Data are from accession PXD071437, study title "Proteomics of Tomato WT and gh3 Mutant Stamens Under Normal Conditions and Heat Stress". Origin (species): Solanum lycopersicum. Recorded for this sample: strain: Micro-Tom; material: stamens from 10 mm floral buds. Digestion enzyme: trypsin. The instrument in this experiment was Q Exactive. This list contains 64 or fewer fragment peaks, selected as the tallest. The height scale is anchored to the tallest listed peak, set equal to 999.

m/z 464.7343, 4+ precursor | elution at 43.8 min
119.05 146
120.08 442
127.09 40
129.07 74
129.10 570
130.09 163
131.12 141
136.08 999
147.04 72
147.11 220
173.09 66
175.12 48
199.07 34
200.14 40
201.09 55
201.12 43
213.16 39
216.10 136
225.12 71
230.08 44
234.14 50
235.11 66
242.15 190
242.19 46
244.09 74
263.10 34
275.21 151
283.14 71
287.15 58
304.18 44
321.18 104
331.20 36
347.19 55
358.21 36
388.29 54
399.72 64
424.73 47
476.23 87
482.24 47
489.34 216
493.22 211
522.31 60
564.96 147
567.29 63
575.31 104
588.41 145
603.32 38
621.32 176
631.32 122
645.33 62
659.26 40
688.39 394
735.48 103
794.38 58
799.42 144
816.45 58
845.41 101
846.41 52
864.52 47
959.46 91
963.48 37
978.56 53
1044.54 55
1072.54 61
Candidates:
- YFRPTEVDNLKGDSSK (very high)
PTMs: none
Chemical formula: C81H126N22O28
Calculated mass: 1854.9112 Da
Precursor mass error: -1.7 ppm
Bond coverage: 9 of 15
Organism: Solanum lycopersicum
Residues the ladder does not order: F2-E6, N9-L10, G12-D13
Interpreted peaks: 147.11 (y1); 234.14 (y2); 321.18 (y3); 493.22 (y5); 621.32 (y6); 424.73 (y8++); 963.48 (y9); 482.24 (y9++); 564.96 (y15+++); 794.38 (b6); 129.10 (y1-H2O); 130.09 (y1-NH3); 846.41 (b15-H2O++); 283.14 (a2); 120.08 (imm F); 136.08 (imm Y)
Probably co-isolated: LQLVEAEK/2 at m/z 465.27, with 242.15 (b2); 347.19 (y3); 476.23 (y4); 575.31 (y5); 688.39 (y6); 816.45 (y7)